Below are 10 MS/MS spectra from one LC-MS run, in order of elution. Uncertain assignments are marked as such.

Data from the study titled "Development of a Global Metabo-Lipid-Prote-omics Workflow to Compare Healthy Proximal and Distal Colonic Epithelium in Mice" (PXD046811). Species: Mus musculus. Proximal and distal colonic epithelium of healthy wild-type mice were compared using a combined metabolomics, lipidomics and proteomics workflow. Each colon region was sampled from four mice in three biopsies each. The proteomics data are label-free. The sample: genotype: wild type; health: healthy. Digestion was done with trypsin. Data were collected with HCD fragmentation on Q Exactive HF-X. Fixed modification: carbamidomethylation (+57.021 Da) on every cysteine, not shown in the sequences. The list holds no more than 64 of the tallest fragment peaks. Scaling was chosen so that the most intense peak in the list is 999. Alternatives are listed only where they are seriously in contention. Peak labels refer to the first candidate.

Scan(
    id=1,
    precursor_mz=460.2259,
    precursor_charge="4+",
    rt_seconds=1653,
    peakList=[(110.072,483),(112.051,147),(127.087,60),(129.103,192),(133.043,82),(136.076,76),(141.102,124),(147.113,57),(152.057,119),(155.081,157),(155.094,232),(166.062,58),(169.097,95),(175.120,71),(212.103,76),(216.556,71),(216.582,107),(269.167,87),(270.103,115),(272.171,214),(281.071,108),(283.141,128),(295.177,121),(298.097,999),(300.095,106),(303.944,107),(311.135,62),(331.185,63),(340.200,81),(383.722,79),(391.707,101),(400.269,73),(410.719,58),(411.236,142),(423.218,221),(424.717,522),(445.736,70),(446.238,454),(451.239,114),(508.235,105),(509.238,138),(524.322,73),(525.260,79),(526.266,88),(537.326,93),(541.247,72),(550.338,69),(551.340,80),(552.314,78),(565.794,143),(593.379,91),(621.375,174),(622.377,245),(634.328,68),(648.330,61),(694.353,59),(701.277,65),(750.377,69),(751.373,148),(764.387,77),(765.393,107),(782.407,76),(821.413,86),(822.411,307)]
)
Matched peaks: 147.113 (y1), 541.247 (y4), 701.277 (y5), 509.238 (y12³⁺), 383.722 (b6²⁺), 129.103 (y1-H2O), 133.043 (immonium C(cam)), 136.076 (immonium Y)
Proposed sequence: RRPQLDKDQCAYCK
Confidence: high

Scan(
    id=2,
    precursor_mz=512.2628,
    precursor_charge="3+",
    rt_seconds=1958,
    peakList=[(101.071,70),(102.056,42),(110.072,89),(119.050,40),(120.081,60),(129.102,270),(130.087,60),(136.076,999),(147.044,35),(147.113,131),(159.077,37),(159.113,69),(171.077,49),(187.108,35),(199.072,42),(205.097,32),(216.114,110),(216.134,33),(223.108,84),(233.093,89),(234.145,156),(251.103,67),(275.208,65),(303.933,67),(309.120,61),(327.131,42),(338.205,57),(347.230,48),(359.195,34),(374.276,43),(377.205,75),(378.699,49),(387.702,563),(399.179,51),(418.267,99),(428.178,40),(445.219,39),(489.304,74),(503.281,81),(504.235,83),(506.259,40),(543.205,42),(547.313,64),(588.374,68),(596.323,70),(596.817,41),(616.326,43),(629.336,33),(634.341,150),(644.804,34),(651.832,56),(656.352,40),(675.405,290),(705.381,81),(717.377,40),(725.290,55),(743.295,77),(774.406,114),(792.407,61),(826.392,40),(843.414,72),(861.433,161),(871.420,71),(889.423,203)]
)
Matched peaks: 147.113 (y1), 275.208 (y2), 374.276 (y3), 489.304 (y4), 588.374 (y5), 675.405 (y6), 338.205 (y6²⁺), 503.281 (y10²⁺), 596.323 (y12²⁺), 129.102 (y1-H2O), 130.087 (y1-NH3), 651.832 (y13-NH3²⁺), 199.072 (b2-NH3), 327.131 (b3-NH3), 743.295 (b8-H2O), 101.071 (a1), 506.259 (p-H2O³⁺), 102.056 (immonium E)
Proposed sequence: QSQGESGSVSVDVKK
Confidence: very high

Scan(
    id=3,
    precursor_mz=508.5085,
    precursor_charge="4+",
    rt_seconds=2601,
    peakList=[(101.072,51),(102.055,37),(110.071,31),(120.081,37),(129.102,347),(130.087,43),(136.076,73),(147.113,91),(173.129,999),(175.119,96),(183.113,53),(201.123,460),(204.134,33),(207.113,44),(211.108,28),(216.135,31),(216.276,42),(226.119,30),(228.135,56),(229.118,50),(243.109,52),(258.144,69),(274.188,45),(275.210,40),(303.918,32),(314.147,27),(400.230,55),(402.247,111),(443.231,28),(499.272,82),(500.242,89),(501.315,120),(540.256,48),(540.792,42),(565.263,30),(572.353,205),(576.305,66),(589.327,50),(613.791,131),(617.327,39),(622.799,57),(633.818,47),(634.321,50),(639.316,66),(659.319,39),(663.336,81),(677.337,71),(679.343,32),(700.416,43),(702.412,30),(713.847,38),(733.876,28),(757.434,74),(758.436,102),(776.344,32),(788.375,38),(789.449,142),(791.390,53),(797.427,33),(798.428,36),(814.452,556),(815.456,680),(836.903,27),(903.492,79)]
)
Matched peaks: 175.119 (y1), 540.792 (y9²⁺), 576.305 (y10²⁺), 633.818 (y11²⁺), 677.337 (y12²⁺), 733.876 (y13²⁺), 791.390 (y14²⁺), 216.135 (b2), 565.263 (b5), 102.055 (immonium E), 110.071 (immonium H), 136.076 (immonium Y), 634.321 (y11²⁺+i)
Proposed sequence: SKYADLSDAANRNHEALR
Confidence: high
Probable second peptide in the scan: SLGGQAVQVR [z=2] - 201.123 (b2), 258.144 (b3), 274.188 (y2), 402.247 (y3), 501.315 (y4), 572.353 (y5), 700.416 (y6), 757.434 (y7), 814.452 (y8)

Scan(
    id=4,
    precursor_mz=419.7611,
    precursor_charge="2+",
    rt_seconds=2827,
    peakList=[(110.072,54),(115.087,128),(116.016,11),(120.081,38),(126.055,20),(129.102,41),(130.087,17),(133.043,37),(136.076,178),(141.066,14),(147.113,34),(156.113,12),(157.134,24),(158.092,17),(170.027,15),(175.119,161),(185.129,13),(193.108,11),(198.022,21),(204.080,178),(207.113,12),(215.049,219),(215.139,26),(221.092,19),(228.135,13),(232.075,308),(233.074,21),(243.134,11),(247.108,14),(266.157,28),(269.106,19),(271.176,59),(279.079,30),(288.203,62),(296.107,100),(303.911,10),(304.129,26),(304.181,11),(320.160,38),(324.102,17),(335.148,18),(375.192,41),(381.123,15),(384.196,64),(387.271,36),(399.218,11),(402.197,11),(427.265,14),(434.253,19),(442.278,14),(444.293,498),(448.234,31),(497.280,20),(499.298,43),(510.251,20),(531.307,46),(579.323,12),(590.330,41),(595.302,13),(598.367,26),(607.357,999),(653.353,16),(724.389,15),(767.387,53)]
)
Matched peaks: 147.113 (y1), 579.323 (b6), 129.102 (y1-H2O), 130.087 (y1-NH3), 448.234 (b5-H2O), 110.072 (immonium H)
Proposed sequence: HSIAGIIK
Confidence: high

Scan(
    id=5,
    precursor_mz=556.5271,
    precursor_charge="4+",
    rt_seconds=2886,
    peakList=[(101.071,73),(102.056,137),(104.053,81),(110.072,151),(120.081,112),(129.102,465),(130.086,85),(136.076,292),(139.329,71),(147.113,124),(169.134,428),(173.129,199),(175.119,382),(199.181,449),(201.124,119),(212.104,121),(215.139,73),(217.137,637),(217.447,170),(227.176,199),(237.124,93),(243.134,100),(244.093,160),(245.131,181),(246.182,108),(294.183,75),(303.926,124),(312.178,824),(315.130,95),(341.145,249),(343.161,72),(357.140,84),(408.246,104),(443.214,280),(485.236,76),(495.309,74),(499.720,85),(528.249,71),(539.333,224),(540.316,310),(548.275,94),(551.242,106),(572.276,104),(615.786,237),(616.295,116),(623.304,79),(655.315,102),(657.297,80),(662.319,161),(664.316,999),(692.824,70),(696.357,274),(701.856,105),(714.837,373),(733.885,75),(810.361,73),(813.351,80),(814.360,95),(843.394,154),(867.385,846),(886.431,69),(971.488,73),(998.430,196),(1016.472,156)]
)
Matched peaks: 175.119 (y1), 312.178 (y2), 528.249 (y4), 657.297 (y5), 843.394 (y7), 971.488 (y8), 572.276 (y10²⁺), 615.786 (y11²⁺), 664.316 (y12²⁺), 443.214 (y12³⁺), 714.837 (y13²⁺), 623.304 (y17³⁺), 227.176 (b2), 696.357 (b6), 655.315 (y12-H2O²⁺), 1016.472 (b19-NH3²⁺), 199.181 (a2), 341.145 (int EPN), 343.161 (int NEV), 357.140 (int PSGD), 485.236 (int PSGDK), 102.056 (immonium E), 110.072 (immonium H)
Proposed sequence: IIEPNEVTPSGDKSVETDHR
Confidence: very high

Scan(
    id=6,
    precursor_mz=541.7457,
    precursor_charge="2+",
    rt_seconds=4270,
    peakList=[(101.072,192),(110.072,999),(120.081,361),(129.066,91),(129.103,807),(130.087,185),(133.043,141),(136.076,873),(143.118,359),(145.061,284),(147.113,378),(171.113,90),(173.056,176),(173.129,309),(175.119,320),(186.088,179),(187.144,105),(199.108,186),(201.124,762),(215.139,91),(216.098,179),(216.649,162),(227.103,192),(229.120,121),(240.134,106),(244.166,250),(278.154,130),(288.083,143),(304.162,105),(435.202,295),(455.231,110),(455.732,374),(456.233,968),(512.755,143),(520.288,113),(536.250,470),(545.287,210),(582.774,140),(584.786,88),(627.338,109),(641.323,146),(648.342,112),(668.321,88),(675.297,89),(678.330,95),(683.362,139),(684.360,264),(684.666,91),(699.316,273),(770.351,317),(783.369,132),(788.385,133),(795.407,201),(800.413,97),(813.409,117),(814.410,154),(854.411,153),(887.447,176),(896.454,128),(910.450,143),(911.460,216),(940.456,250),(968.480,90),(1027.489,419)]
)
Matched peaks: 147.113 (y1), 278.154 (y2), 648.342 (y5), 795.407 (y6), 173.056 (b2), 288.083 (b3), 129.103 (y1-H2O), 130.087 (y1-NH3), 145.061 (a2), 101.072 (immonium Q), 120.081 (immonium F)
Proposed sequence: DGDFQELMK
Confidence: high
Probable second peptide in the scan: ISGASEKDIVHSGLAYTMER [z=4] - 175.119 (y1), 201.124 (b2), 304.162 (y2), 435.202 (y3), 536.250 (y4), 699.316 (y5), 770.351 (y6), 788.385 (b8), 940.456 (y8), 1027.489 (y9)

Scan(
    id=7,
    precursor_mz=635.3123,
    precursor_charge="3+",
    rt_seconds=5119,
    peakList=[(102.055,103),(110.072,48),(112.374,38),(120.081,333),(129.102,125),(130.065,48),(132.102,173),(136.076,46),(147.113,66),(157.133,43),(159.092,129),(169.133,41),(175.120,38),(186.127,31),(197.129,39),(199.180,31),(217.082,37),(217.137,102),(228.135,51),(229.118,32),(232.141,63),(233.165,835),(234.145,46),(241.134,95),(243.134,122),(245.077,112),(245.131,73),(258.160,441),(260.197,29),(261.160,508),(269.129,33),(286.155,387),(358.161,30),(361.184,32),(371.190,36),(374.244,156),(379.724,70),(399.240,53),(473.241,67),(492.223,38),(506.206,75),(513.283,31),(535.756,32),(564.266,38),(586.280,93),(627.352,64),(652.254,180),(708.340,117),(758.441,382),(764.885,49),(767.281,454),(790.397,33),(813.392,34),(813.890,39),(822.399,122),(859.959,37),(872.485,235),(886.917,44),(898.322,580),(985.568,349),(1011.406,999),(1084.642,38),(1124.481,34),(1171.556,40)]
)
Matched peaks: 132.102 (y1), 535.756 (b11²⁺), 1171.556 (b12), 586.280 (b12²⁺), 708.340 (b14²⁺), 764.885 (b15²⁺), 822.399 (b16²⁺), 886.917 (b17²⁺), 243.134 (y2-H2O), 358.161 (y3-H2O), 813.392 (b16-H2O²⁺), 813.890 (b16-NH3²⁺), 102.055 (immonium E), 110.072 (immonium H), 120.081 (immonium F)
Proposed sequence: KSM[Oxidation]AASGNLGHTPFLDEL
Confidence: high
Probable second peptide in the scan: FILMDCMEGR [z=2] - 175.120 (y1), 232.141 (y2), 261.160 (b2), 361.184 (y3), 374.244 (b3), 492.223 (y4), 652.254 (y5), 767.281 (y6), 898.322 (y7), 1011.406 (y8)

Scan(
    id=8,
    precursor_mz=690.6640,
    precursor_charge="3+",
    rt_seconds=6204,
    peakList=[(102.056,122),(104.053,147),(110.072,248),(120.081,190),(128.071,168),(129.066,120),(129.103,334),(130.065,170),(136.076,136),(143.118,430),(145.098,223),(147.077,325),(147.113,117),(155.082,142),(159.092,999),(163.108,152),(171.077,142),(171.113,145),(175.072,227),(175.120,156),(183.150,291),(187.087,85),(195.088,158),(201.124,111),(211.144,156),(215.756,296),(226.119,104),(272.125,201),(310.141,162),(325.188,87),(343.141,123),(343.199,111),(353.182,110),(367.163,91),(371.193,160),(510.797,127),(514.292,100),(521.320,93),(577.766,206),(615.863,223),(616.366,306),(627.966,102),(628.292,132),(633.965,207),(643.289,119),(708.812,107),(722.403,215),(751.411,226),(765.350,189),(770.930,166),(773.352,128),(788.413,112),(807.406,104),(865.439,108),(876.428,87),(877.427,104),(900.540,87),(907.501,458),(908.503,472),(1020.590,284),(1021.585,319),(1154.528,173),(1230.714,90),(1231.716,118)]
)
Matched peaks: 147.113 (y1), 773.352 (y7), 1154.528 (y10), 577.766 (y10²⁺), 643.289 (y11²⁺), 633.965 (y17³⁺), 171.113 (b2), 325.188 (b4), 129.103 (y1-H2O), 143.118 (a2), 104.053 (immonium M), 110.072 (immonium H), 120.081 (immonium F)
Proposed sequence: GLPGTVIM[Oxidation]MPFHFASSSM[Oxidation]K
Confidence: moderate
Competing matches: GLP[Oxidation]GTVIMMPFHFASSSM[Oxidation]K (very low); GLPGTVIMM[Oxidation]PFHFASSSM[Oxidation]K (very low)

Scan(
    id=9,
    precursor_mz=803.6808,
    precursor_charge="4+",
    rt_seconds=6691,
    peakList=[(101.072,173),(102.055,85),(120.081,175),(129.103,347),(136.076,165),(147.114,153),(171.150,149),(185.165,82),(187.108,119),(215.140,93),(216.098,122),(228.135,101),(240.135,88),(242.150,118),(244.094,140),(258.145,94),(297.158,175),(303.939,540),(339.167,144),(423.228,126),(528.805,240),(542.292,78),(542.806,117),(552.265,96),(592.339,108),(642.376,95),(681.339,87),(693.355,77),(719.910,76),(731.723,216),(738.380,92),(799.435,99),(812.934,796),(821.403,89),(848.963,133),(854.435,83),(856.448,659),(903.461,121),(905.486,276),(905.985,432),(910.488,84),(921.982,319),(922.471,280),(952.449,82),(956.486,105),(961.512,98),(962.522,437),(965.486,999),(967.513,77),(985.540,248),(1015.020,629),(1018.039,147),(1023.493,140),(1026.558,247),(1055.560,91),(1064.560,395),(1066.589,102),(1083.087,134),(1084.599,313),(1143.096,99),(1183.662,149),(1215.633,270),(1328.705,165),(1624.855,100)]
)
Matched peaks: 147.114 (y1), 423.228 (y3), 552.265 (y4), 1215.633 (y10), 1328.705 (y11), 1624.855 (y14), 812.934 (y14²⁺), 542.292 (y14³⁺), 856.448 (y15²⁺), 921.982 (y16²⁺), 965.486 (y17²⁺), 1015.020 (y18²⁺), 1064.560 (y19²⁺), 258.145 (b2), 642.376 (b6), 985.540 (b10), 1084.599 (b11), 542.806 (b11²⁺), 1183.662 (b12), 592.339 (b12²⁺), 129.103 (y1-H2O), 956.486 (y17-H2O²⁺), 1055.560 (y19-H2O²⁺), 240.135 (b2-H2O), 910.488 (b9-H2O), 967.513 (b10-H2O), 1066.589 (b11-H2O), 102.055 (a1), 799.435 (p-NH3⁴⁺), 187.108 (int VS), 215.140 (int TI), 216.098 (int QS), 228.135 (int AGV), 242.150 (int LQ), 297.158 (int PAQ), 101.072 (immonium Q), 120.081 (immonium F), 136.076 (immonium Y)
Proposed sequence: EKISALQSAGVVVSMSPAQLGTTIYKEFEK
Confidence: high

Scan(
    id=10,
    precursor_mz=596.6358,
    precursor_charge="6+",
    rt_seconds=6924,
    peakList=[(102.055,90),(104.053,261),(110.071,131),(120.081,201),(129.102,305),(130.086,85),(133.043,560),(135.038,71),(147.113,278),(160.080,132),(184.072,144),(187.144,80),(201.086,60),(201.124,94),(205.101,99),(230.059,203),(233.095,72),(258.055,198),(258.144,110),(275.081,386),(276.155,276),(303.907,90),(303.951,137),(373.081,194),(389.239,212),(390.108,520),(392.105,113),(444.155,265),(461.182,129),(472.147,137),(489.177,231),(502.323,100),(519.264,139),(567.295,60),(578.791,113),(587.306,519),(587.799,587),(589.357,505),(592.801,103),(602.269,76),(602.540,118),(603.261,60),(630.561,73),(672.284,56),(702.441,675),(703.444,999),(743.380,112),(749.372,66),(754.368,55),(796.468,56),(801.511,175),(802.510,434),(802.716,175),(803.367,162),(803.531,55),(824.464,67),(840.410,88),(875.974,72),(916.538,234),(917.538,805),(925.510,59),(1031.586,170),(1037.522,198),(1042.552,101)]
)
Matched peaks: 147.113 (y1), 276.155 (y2), 1037.522 (y9), 519.264 (y9²⁺), 592.801 (y10²⁺), 875.974 (y15²⁺), 749.372 (y19³⁺), 802.716 (y20³⁺), 840.410 (y21³⁺), 233.095 (b2), 129.102 (y1-H2O), 130.086 (y1-NH3), 258.144 (y2-H2O), 205.101 (a2), 102.055 (immonium E), 104.053 (immonium M), 110.071 (immonium H), 120.081 (immonium F), 133.043 (immonium C(cam))
Proposed sequence: MTLLHFLAELCENDHPEVLKFPDELAHVEK
Confidence: high